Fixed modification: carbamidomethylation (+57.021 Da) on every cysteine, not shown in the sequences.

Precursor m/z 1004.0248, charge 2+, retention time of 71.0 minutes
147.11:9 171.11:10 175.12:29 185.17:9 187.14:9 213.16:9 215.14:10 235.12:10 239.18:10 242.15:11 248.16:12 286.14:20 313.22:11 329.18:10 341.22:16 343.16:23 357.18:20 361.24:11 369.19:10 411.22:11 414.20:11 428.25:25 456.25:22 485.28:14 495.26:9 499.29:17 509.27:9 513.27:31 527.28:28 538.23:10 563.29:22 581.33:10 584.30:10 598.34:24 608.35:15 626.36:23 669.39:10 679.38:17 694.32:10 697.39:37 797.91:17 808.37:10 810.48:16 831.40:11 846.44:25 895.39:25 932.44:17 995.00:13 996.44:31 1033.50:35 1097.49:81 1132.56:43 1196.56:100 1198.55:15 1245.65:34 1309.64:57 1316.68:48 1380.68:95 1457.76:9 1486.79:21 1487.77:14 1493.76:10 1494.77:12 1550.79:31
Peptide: TITPHNTFESELYILTK
Match confidence: 65%
Competing matches: none of these (prob. 35%)
Observed mass: 2006.035 Da
Marked peaks:
147.11  y1
187.14  a2
215.14  b2
248.16  y2
361.24  y3
797.91  y13^2
846.44  y14^2
1457.76  y12

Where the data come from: The analysed material came from Ectocarpus siliculosus. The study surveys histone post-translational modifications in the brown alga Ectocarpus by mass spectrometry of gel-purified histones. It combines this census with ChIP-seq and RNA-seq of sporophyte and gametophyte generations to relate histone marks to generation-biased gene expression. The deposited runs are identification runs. Conditions of this sample: strain: Ec32; material: histones from isolated nuclei; extract: acid-extracted histones, SDS-PAGE gel band, protease digest. Proteins were digested with trypsin. MS/MS on Q Exactive HF-X, fragmentation by HCD.